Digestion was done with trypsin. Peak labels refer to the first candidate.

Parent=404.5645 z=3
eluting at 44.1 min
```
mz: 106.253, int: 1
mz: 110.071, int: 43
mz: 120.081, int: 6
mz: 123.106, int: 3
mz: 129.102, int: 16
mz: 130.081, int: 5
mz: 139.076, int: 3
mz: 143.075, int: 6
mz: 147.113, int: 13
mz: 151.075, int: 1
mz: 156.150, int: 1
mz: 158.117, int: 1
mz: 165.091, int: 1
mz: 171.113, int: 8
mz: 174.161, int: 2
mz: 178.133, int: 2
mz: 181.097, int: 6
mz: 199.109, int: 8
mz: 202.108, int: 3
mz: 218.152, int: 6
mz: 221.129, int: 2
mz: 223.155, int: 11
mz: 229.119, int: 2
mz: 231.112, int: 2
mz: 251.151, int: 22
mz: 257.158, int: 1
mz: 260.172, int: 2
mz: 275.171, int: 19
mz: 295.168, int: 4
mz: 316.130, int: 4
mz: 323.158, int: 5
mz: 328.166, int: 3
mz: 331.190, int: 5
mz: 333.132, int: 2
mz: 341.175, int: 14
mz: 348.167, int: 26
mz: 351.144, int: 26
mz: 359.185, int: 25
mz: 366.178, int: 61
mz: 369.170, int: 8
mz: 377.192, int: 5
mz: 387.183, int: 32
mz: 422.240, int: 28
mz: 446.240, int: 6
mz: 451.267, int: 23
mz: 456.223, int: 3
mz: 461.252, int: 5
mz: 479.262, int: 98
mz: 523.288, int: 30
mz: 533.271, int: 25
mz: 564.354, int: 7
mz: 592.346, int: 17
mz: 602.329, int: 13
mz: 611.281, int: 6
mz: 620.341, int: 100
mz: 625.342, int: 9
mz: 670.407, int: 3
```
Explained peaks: 147.113 = y1 | 218.152 = y2 | 275.171 = y3 | 422.240 = y4 | 523.288 = y5 | 620.341 = y6 | 251.151 = b2 | 366.178 = b3 | 479.262 = b4 | 592.346 = b5 | 129.102 = y1-H2O | 602.329 = y6-H2O | 348.167 = b3-H2O | 461.252 = b4-H2O | 223.155 = a2 | 451.267 = a4 | 564.354 = a5 | 171.113 = int(PT-CO) | 181.097 = int(PT-H2O) | 199.109 = int(PT) | 229.119 = int(LD) | 110.071 = H immonium | 120.081 = F immonium
Matches:
  HLDLLPTFGAK (prob. 0.99)
Modifications: none; Precursor error: +0.5 ppm; Residues the ladder does not order: H1-L2